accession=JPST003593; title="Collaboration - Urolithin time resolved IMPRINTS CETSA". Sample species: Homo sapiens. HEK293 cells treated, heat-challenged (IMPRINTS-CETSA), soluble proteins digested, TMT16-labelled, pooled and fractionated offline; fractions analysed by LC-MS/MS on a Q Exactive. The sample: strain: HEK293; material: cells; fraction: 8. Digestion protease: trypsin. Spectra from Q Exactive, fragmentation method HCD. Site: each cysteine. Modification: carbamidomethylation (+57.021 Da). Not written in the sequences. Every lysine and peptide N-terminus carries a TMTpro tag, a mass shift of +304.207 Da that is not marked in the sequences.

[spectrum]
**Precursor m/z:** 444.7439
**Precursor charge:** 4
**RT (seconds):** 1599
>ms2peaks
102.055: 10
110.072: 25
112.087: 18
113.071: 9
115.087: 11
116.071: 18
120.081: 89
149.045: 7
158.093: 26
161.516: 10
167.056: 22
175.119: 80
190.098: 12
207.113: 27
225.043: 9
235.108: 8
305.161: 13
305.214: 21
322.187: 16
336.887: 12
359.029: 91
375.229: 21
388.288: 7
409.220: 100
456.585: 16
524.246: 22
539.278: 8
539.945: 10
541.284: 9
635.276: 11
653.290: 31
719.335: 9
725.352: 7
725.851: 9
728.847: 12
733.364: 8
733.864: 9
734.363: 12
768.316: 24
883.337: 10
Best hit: RKDDEDSFR [99%]
Share of listed intensity explained: 64%
Cleavages seen: 7 of 8
Protein: 5'-3' exoribonuclease 2 (XRN2, Q9H0D6)
Protein positions: 407-415
Taxon: Homo sapiens
Measured neutral mass: 1774.946 Da
Stretches of unproven order: R1-K2
Assigned peaks:
mz,ion
102.055,imm(E)
112.087,imm(R-NH3)
120.081,imm(F)
158.093,y1-NH3
175.119,y1
207.113,internal SF-CO
235.108,internal SF
305.161,y2-NH3
305.214,whole tag
322.187,y2
336.887,b3^3+
375.229,b4^3+
409.220,y3
456.585,b6^3+
524.246,y4
635.276,y5-H2O
653.290,y5
768.316,y6
883.337,y7